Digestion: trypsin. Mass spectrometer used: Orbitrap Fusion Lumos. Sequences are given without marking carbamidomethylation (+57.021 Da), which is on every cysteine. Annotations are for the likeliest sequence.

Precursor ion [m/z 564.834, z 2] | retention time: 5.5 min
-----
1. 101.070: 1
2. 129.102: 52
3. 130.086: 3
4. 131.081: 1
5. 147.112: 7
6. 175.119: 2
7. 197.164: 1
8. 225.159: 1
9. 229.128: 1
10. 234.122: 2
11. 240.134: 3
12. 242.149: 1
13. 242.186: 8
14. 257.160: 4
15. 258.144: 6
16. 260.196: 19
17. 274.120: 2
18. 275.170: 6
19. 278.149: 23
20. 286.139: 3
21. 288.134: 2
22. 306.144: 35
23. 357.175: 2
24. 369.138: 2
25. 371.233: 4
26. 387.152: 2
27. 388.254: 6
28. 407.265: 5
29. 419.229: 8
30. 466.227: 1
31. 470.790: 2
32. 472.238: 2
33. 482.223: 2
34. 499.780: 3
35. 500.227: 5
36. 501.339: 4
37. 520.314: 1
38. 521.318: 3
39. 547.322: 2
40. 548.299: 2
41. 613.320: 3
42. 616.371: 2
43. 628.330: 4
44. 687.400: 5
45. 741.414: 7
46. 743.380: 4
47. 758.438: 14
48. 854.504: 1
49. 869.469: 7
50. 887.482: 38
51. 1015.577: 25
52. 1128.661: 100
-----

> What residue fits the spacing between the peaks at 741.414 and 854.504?
Subtraction gives 113.090, which matches the residue mass of leucine or isoleucine (L/I) (113.084).

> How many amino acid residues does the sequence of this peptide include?
Its length is 10 residues.

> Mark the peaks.
147.112 is y1 | 275.170 is y2 | 388.254 is y3 | 501.339 is y4 | 616.371 is y5 | 687.400 is y6 | 758.438 is y7 | 887.482 is y8 | 1015.577 is y9 | 242.186 is b2 | 371.233 is b3 | 628.330 is b6 | 741.414 is b7 | 854.504 is b8 | 129.102 is y1-H2O | 130.086 is y1-NH3 | 257.160 is y2-H2O | 258.144 is y2-NH3 | 869.469 is y8-H2O | 499.780 is y9-NH3(2+) | 225.159 is b2-NH3 | 1128.661 is parent | 387.152 is internal-EAAD | 101.070 is imm(Q)

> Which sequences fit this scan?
{"IKEAADIIQK": "firm, 99%"}